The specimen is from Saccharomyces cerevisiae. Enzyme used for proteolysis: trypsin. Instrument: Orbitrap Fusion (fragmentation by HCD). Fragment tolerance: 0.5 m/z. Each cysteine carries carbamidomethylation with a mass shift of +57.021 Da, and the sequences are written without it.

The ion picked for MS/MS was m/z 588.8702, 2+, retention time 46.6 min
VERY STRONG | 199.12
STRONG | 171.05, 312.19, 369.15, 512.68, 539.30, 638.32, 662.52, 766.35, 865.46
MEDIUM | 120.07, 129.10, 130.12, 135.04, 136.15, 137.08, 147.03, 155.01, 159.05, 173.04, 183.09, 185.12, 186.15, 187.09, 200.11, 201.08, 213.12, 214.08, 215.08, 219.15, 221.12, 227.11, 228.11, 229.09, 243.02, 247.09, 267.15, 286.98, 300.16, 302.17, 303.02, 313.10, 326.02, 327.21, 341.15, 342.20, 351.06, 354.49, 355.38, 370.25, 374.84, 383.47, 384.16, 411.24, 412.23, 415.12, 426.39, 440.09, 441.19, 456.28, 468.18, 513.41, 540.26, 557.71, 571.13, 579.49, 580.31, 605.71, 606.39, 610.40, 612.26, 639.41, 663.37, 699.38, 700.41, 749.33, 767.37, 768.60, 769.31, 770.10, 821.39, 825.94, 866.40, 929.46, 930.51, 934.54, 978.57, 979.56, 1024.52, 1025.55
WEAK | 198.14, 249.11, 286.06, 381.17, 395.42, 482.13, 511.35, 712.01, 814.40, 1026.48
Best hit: VVLVQVAVPSR(+10) [99%]
Formula: C47[13C]6H95N11[15N]4O14
Mass error: -0.6 ppm
Protein's organism: Saccharomyces cerevisiae
Residues whose order the peaks leave open: P9-S10
Matched peaks: b2 199.12 | y7 766.35 | y5 539.30 | y6 638.32 | b3 312.19 | a2 171.05 | y3 369.15 | y8 865.46 | y9 978.57 | y1 185.12 | y4 468.18 | y7 13C 767.37 | y8 13C 866.40 | y9 13C 979.56 | y6 13C 639.41 | y5 13C 540.26 | b4 411.24 | y7-NH3 749.33 | y3-H2O 351.06 | a6 610.40 | y3 13C 370.25 | a5 511.35